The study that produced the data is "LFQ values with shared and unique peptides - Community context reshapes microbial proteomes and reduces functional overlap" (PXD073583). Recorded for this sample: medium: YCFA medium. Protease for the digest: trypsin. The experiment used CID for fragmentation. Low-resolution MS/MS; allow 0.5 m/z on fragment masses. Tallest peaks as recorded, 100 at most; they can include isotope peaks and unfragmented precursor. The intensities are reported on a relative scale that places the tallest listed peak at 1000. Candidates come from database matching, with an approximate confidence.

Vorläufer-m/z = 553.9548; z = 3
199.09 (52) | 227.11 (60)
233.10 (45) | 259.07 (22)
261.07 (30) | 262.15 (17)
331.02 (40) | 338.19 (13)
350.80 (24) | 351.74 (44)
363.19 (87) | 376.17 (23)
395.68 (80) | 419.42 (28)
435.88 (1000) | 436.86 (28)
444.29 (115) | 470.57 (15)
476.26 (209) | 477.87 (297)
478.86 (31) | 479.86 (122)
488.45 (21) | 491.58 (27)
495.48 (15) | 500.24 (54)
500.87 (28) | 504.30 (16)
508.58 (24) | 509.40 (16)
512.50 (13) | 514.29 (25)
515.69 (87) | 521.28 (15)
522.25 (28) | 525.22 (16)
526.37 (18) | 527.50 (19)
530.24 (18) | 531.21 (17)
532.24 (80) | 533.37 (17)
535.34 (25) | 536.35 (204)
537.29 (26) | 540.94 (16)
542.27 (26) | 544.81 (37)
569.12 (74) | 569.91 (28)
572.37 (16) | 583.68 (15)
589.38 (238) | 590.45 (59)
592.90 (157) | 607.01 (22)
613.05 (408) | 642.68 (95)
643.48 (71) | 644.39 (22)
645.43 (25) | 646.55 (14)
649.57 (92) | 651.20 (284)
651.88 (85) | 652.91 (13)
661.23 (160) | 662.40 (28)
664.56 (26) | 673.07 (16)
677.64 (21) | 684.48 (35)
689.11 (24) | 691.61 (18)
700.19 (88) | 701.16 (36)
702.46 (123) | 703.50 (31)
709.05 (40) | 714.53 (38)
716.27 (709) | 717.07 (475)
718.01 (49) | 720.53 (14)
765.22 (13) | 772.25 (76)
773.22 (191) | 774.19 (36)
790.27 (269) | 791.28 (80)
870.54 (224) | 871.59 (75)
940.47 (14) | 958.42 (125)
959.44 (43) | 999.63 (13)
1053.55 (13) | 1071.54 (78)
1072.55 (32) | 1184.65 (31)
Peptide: MEASLEEPAILITDK - secure, 99%
Molecular formula: C72H122N16O26S | Intensity explained: 50% | Protein match: Chaperonin GroEL (groEL, A0A1M5YVS5) | Order not fixed by the main ion series: M1-E2, A3-L5, T13-K15
Peak labels: 363.19: y3 | 476.26: y4 | 589.38: y5 | 702.46: y6 | 351.74: y6(2+) | 870.54: y8 | 435.88: y8(2+) | 500.24: y9(2+) | 261.07: b2 | 532.24: b5 | 661.23: b6 | 790.27: b7 | 395.68: b7(2+) | 444.29: b8(2+) | 958.42: b9 | 479.86: b9(2+) | 1071.54: b10 | 536.35: b10(2+) | 1184.65: b11 | 592.90: b11(2+) | 649.57: b12(2+) | 684.48: y6-H2O | 514.29: b5-H2O | 233.10: a2 | 700.19: b13(2+) or y13(2+) | 533.37: b5 isotope | 590.45: y5 isotope | 662.40: b6 isotope | 703.50: y6 isotope | 791.28: b7 isotope | 871.59: y8 isotope | 959.44: b9 isotope | 1072.55: b10 isotope